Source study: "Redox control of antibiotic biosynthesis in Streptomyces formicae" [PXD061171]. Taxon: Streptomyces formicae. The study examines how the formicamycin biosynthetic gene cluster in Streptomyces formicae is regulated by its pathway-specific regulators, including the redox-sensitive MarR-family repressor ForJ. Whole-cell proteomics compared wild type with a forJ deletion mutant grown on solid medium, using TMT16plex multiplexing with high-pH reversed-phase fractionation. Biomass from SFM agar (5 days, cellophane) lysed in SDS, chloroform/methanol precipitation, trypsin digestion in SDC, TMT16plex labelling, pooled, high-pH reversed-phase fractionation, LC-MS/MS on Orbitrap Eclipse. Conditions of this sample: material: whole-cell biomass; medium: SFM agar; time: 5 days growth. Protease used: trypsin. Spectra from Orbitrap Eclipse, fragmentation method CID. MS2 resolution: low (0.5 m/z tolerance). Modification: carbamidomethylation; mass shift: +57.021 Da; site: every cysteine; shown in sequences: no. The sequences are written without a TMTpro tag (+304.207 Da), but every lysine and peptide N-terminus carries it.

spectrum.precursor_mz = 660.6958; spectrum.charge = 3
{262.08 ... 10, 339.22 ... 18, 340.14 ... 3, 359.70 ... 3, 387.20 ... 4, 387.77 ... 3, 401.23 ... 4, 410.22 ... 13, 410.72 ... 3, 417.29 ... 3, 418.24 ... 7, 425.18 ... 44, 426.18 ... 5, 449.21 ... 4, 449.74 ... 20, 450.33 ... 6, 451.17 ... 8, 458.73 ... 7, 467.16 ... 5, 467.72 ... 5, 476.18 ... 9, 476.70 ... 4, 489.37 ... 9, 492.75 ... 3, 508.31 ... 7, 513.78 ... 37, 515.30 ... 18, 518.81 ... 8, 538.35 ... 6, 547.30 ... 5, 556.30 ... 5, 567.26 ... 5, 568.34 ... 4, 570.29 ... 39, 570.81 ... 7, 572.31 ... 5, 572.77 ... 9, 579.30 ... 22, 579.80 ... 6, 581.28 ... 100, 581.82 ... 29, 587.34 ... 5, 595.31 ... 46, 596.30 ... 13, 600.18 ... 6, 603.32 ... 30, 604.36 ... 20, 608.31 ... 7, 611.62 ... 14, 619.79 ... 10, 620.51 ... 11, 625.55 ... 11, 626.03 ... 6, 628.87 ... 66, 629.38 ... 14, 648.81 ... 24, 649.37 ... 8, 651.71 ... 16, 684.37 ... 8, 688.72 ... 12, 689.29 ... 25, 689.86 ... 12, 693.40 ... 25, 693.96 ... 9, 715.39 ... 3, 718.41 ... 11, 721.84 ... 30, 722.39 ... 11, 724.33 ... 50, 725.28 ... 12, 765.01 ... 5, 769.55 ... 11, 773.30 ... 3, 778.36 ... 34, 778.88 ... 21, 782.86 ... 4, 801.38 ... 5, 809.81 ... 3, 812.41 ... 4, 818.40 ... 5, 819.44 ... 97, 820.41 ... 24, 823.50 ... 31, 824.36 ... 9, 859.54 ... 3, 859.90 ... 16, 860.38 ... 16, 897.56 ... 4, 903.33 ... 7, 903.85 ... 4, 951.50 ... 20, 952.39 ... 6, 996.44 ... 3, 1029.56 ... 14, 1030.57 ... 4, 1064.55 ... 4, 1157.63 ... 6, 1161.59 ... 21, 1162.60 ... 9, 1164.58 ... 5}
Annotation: 262.08 -> y2; 425.18 -> y3; 538.35 -> y4; 595.31 -> y5; 724.33 -> y6; 823.50 -> y7; 951.50 -> y8; 476.18 -> y8^2; 1064.55 -> y9; 1161.59 -> y10; 581.28 -> y10^2; 689.29 -> y12^2; 418.24 -> b1; 489.37 -> b2; 603.32 -> b3; 718.41 -> b4; 819.44 -> b5; 1029.56 -> b7; 515.30 -> b7^2; 1157.63 -> b8; 579.30 -> b8^2; 628.87 -> b9^2; 693.40 -> b10^2; 721.84 -> b11^2; 778.36 -> b12^2; 859.90 -> b13^2; 801.38 -> b5-H2O; 570.29 -> b8-H2O^2; 619.79 -> b9-H2O^2; 769.55 -> b12-H2O^2; 426.18 -> y3 M+1; 596.30 -> y5 M+1; 725.28 -> y6 M+1; 820.41 -> b5 M+1; 824.36 -> y7 M+1; 952.39 -> y8 M+1; 1030.57 -> b7 M+1; 1162.60 -> y10 M+1
ID: IANDTPIQVEGLYSR
Certainty: 99%
Calculated mass: 1979.0648 Da; Error: +0.4 ppm; Matched intensity: 63%; From protein: DUF3367 domain-containing protein (KY5_2492, A0A291Q6U7); Location: 579-593; Precursor neutral mass: 1979.066 Da